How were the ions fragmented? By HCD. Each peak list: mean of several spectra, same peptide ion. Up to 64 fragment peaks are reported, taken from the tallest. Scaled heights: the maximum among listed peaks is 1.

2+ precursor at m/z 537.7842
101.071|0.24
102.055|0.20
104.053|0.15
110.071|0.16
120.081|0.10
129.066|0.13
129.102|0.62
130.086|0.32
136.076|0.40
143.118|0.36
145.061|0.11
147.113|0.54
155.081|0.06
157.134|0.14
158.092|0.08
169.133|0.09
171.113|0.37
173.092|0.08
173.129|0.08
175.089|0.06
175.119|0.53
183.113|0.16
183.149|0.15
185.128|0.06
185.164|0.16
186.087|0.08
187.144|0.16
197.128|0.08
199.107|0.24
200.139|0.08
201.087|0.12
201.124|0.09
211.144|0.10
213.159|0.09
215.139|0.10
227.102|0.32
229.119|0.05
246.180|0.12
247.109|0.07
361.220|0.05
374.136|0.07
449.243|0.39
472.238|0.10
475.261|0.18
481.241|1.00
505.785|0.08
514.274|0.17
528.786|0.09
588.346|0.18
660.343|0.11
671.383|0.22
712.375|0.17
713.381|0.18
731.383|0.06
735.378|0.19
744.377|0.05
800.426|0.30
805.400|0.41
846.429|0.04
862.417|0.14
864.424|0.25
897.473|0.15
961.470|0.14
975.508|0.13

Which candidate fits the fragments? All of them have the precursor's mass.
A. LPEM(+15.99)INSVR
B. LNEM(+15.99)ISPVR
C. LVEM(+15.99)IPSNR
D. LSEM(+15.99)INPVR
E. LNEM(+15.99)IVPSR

Option A: LPEM(+15.99)INSVR. Totals of matched b and y ions: 9 for A, 3 for B, 5 for C, 4 for D and 3 for E.

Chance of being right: 99%
What each peak is: [(102.055, "immonium E"), (104.053, "immonium M"), (158.092, "y1-NH3"), (175.119, "y1"), (183.149, "a2"), (211.144, "b2"), (361.220, "y3"), (374.136, "internal-PEM(+15.99)"), (449.243, "y8-CH4SO^2+"), (472.238, "y8-H2O^2+"), (475.261, "y4"), (481.241, "y8^2+"), (505.785, "prec-CH4SO^2+"), (588.346, "y5"), (671.383, "y6-CH4SO"), (735.378, "y6"), (800.426, "y7-CH4SO"), (864.424, "y7"), (897.473, "y8-CH4SO"), (961.470, "y8")]